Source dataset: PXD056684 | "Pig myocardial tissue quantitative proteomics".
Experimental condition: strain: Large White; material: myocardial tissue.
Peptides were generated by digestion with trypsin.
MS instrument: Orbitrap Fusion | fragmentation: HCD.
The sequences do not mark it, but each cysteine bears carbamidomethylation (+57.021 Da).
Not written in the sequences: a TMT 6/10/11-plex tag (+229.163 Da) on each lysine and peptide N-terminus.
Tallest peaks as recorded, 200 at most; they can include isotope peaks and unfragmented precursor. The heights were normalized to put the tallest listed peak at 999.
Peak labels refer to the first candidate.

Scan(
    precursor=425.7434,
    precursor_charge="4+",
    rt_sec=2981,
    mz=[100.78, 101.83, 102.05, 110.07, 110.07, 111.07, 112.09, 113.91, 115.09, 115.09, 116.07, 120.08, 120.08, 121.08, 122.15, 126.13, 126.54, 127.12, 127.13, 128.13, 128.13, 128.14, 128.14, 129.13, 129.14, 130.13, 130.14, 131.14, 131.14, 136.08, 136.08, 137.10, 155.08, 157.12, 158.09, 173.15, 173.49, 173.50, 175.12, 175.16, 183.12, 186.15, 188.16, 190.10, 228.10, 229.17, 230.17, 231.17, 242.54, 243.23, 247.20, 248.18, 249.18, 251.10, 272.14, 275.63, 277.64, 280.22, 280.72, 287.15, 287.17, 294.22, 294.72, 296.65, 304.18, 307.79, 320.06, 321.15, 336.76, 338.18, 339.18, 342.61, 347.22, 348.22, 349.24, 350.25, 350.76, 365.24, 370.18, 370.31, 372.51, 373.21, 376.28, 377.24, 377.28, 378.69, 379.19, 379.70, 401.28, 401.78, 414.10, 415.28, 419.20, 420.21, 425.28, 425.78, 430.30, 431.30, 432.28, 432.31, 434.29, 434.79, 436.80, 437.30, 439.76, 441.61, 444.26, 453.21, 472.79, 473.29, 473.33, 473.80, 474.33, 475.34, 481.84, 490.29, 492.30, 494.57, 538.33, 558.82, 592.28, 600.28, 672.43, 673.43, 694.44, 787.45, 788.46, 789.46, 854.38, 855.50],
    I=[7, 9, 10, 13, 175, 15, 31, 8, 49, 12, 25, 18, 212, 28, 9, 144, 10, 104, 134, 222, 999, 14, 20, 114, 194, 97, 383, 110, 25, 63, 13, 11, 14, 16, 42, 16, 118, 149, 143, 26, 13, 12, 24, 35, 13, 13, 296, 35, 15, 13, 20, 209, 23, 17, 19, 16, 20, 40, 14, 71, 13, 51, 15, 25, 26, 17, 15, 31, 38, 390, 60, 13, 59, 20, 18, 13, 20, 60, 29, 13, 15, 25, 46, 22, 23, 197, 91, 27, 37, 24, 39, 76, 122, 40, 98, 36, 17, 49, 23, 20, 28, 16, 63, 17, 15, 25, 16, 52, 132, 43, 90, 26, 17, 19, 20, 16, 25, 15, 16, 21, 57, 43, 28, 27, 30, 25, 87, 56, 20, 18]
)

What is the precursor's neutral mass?
From (m/z − 1.00728) × 4 we get 1698.944 Da.

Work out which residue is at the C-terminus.
Arginine (R)

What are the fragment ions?
175.12 y1, 338.18 y2, 453.21 y3, 378.69 y5 2+, 294.22 b1 2+, 350.76 b2 2+, 415.28 b3 2+, 472.79 b4 2+, 158.09 y1-NH3, 321.15 y2-NH3, 592.28 y4-NH3, 296.65 y4-NH3 2+, 370.18 y5-NH3 2+, 854.38 y6-NH3, 419.20 internal-DFR, 102.05 E immonium, 112.09 R-NH3 immonium, 120.08 F immonium, 136.08 Y immonium, 230.17 intact tag, 126.13 reporter, 127.12 reporter, 127.13 reporter, 128.13 reporter, 128.13 reporter, 128.14 reporter, 128.14 reporter, 129.13 reporter, 129.14 reporter, 130.13 reporter, 130.14 reporter, 131.14 reporter, 131.14 reporter, 121.08 F immonium 13C, 231.17 intact tag 13C, 294.72 b1 2+ 13C, 339.18 y2 13C, 379.19 y5 2+ 13C, 379.70 y5 2+ 13C2, 420.21 internal-DFR 13C, 473.29 b4 2+ 13C, 473.80 b4 2+ 13C2

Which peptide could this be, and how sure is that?
KLEDFRDYR
Certainty: 99%
Also possible: n/a

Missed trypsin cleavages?
2 left uncut: after K1 and R6.